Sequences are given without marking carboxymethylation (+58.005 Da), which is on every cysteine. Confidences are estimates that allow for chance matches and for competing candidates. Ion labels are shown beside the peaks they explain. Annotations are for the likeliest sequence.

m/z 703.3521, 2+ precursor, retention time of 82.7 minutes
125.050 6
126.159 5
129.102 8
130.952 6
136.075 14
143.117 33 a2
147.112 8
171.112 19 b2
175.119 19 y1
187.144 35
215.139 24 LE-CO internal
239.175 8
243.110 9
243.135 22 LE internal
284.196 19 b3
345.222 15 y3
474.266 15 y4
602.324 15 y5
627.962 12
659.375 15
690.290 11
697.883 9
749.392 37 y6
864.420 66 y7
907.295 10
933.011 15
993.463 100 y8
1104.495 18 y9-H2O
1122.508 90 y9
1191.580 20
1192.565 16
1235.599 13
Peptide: GLLEEDFQEVAR
How sure: firm, 99%
Mods: none; Formula: C61H96N16O22; Monoisotopic mass: 1404.6885 Da; Mass error: +0.8 ppm; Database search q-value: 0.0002; Residues the ladder does not order: G1-L2, V10-A11

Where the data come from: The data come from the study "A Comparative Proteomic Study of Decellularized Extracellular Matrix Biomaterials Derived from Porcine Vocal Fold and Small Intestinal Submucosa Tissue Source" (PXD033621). Sample origin: Sus scrofa. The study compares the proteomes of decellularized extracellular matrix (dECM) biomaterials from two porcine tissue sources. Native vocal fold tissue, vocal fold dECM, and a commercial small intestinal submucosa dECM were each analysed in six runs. Vocal fold dECM made by NaCl lysis, nuclease and isopropanol washes, then cryomilling. Lysates run as a single stacking gel band, reduced with DTT, alkylated with iodoacetic acid, trypsin digested. Nano-LC C18 3 h gradient, Orbitrap Fusion, HCD top speed. The sample: material: small intestinal submucosa; treatment: decellularized (commercial). enzyme=trypsin. Acquired on Orbitrap Fusion.